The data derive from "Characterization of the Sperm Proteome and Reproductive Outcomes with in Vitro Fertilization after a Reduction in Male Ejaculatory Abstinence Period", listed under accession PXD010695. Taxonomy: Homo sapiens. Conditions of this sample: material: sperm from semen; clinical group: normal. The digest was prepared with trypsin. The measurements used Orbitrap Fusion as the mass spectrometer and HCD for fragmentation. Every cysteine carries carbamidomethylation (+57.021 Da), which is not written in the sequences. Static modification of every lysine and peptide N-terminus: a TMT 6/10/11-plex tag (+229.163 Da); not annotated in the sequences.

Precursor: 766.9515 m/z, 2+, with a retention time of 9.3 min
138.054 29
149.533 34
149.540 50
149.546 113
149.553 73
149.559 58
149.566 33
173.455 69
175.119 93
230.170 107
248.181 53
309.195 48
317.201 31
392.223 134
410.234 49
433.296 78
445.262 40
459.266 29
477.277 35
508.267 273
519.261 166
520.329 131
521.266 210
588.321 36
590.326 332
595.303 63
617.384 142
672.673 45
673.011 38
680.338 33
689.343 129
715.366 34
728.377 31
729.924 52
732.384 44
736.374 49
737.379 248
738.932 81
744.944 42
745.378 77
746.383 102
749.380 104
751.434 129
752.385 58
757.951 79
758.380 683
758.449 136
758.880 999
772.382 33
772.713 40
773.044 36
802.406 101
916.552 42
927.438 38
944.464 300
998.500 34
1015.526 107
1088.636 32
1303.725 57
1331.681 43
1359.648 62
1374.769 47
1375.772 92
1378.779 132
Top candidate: SGATAGAAGGR(me)GK
Confidence: unlikely
Neutral mass: 1531.888 Da
Matched peaks: 433.296 y2, 916.552 y8, 1088.636 y10, 317.201 b1, 445.262 b3, 757.951 parent-H2O^2, 230.170 intact tag, 758.449 parent-H2O^2 13C